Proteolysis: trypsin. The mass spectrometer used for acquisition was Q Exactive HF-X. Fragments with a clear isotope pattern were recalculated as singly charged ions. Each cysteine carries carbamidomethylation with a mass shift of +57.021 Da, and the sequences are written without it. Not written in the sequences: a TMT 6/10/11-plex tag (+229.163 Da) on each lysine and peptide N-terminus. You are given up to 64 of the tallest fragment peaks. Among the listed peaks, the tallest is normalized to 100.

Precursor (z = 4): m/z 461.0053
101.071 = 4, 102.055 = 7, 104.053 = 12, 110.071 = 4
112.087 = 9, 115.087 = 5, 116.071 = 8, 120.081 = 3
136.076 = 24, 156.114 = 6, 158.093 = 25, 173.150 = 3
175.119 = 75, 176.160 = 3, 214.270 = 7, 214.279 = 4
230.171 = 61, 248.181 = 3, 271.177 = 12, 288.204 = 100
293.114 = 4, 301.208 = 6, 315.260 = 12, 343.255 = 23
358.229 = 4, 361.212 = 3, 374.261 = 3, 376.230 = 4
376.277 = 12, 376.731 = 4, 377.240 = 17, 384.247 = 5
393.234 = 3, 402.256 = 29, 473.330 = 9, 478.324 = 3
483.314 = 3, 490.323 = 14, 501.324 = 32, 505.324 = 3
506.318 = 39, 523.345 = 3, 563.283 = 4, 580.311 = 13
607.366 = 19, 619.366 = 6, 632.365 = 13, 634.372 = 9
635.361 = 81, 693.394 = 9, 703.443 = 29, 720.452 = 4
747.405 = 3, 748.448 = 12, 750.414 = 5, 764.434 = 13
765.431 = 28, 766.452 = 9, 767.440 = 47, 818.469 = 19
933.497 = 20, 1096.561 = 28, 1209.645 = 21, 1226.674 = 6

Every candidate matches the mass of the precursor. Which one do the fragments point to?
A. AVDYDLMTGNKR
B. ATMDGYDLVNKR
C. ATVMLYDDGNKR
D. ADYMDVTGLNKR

Answer: C
Matched b and y ions stand at 3 for A, 3 for B, 10 for C and 2 for D.

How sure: confident, 99%
Peak assignments: 175.12 y1, 230.17 whole tag, 501.32 b3, 703.44 y4, 402.26 b2, 1096.56 y7, 158.09 y1-NH3, 136.08 Y immonium, 1209.65 y8, 933.50 y6, 818.47 y5, 632.37 b4, 104.05 M immonium, 473.33 a3, 112.09 R-NH3 immonium, 301.21 b1, 384.25 b2-H2O, 374.26 a2, 483.31 b3-H2O